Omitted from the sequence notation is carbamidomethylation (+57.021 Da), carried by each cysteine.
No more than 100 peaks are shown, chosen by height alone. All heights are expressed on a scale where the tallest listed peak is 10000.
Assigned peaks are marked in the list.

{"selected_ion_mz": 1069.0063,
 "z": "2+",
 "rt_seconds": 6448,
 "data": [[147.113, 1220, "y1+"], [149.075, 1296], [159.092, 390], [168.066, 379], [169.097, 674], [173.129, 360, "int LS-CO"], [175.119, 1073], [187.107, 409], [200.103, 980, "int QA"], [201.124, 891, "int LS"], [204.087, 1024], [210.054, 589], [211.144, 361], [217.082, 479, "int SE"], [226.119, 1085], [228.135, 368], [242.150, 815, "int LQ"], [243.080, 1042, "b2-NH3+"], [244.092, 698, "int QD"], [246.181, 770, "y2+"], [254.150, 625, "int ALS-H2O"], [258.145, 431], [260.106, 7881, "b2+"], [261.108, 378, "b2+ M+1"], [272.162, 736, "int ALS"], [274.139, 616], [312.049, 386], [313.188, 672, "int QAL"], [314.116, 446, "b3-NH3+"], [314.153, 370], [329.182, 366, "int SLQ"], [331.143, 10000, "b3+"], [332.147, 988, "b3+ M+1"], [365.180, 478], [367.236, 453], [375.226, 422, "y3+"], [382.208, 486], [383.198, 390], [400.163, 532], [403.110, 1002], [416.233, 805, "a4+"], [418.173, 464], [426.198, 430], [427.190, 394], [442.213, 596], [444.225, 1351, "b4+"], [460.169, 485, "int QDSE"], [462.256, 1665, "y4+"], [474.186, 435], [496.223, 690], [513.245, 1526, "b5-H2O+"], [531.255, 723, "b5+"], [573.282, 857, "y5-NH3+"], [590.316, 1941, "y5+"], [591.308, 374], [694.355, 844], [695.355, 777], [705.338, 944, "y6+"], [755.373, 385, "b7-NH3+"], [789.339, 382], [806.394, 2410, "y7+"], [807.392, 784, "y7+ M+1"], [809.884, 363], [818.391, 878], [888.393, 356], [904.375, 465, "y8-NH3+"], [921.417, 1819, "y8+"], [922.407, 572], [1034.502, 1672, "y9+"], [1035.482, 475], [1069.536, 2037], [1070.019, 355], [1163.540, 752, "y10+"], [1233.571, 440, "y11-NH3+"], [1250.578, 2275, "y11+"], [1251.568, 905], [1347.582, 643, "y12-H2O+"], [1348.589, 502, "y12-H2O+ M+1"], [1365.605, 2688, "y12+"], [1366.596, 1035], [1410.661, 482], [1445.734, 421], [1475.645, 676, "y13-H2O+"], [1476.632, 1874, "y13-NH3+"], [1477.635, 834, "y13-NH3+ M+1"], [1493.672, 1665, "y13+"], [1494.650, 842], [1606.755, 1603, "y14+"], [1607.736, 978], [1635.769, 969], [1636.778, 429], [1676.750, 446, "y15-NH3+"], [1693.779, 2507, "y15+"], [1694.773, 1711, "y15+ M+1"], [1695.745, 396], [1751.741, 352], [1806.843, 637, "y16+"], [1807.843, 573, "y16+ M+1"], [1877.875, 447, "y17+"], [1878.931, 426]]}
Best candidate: MQALSLQDSELDTDQSEVK
Confidence in the match: almost certain
Mods: none | Error: +4.1 ppm | Bond coverage: 17 of 18 | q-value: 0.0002 | Protein's organism: Caenorhabditis elegans | Observed mass: 2135.998 Da | Order not fixed by the main ion series: M1-Q2

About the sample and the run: Species in the dataset: Caenorhabditis elegans and Homo sapiens. Digestion: trypsin. The spectra come from Q Exactive HF, and fragmentation was by HCD.